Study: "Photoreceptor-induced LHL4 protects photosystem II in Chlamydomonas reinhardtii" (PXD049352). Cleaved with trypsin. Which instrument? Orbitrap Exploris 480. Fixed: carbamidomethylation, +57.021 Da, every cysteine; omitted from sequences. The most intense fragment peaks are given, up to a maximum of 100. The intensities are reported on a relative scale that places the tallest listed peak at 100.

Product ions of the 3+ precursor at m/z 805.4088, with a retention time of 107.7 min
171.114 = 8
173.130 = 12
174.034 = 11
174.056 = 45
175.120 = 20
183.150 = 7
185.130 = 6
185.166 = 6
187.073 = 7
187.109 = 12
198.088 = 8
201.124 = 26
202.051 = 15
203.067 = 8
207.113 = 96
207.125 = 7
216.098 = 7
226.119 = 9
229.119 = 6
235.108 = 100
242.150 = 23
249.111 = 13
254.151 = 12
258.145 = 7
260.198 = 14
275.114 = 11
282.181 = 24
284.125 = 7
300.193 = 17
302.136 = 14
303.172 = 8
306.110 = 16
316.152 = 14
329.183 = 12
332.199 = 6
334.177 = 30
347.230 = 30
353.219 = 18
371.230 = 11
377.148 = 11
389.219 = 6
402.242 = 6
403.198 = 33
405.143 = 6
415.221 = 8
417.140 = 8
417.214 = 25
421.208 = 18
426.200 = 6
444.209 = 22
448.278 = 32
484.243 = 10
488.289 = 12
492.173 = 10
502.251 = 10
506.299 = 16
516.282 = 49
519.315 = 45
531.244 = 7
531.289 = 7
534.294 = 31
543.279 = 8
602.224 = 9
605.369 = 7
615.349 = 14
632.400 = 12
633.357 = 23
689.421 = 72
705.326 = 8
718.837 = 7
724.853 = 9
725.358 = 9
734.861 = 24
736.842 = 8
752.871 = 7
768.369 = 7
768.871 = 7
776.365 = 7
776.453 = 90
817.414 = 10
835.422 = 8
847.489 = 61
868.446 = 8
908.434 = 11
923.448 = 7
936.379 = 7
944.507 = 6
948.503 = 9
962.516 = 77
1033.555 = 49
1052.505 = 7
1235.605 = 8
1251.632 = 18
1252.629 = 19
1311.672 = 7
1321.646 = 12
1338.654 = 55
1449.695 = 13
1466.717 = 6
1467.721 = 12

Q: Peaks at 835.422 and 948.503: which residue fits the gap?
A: Measured gap 113.081 versus residue mass 113.084: a match to leucine or isoleucine (L/I).

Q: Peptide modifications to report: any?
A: Yes, this peptide carries dioxidation on W12.

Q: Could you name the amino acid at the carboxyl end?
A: It is lysine (K).

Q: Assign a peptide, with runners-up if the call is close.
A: AYVSLVSDLQSW(+31.99)ADASGLATSLK
How sure: 0.90

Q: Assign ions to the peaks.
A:
* 171.114 = int GL
* 173.130 = int SL-CO
* 185.130 = int LA
* 187.073 = int AD
* 187.109 = int VS
* 198.088 = int QS-H2O
* 201.124 = int SL
* 203.067 = int SD
* 207.113 = a_2
* 216.098 = int QS
* 229.119 = int DL
* 235.108 = b_2
* 242.150 = int LQ
* 258.145 = int SGL
* 260.198 = y_2
* 282.181 = int VSL-H2O
* 284.125 = int VSD-H2O
* 300.193 = int VSL
* 302.136 = int VSD
* 306.110 = int SW(+31.99)
* 316.152 = int SDL
* 329.183 = int LQS
* 334.177 = b_3
* 347.230 = y_3
* 377.148 = int SW(+31.99)A
* 403.198 = b_4-H2O
* 405.143 = int W(+31.99)AD
* 415.221 = int LVSD
* 421.208 = b_4
* 444.209 = int SDLQ
* 448.278 = y_4
* 492.173 = int SW(+31.99)AD
* 506.299 = a_5
* 516.282 = b_5-H2O
* 519.315 = y_5
* 534.294 = b_5
* 605.369 = a_6
* 615.349 = b_6-H2O
* 632.400 = y_6
* 633.357 = b_6
* 689.421 = y_7
* 724.853 = y_14-H2O(2+)
* 725.358 = y_14-H2O(2+) iso1
* 776.453 = y_8
* 817.414 = b_8-H2O
* 835.422 = b_8
* 847.489 = y_9
* 944.507 = y_10-H2O
* 948.503 = b_9
* 962.516 = y_10
* 1033.555 = y_11
* 1251.632 = y_12
* 1252.629 = y_12 iso1
* 1338.654 = y_13
* 1449.695 = y_14-NH3
* 1466.717 = y_14

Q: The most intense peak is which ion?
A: What appears at m/z 235.108 is b_2, namely the first 2 residues (AY), charge 1+.

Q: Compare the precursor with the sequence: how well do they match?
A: Using the theoretical m/z of 805.4077, one obtains an error of +1.4 ppm.

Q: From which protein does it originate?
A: Maintenance of Photosystem II under High light 2 C-terminal domain-containing protein (CHLRE_06g256250v5, A8HY43), residues 172 to 194.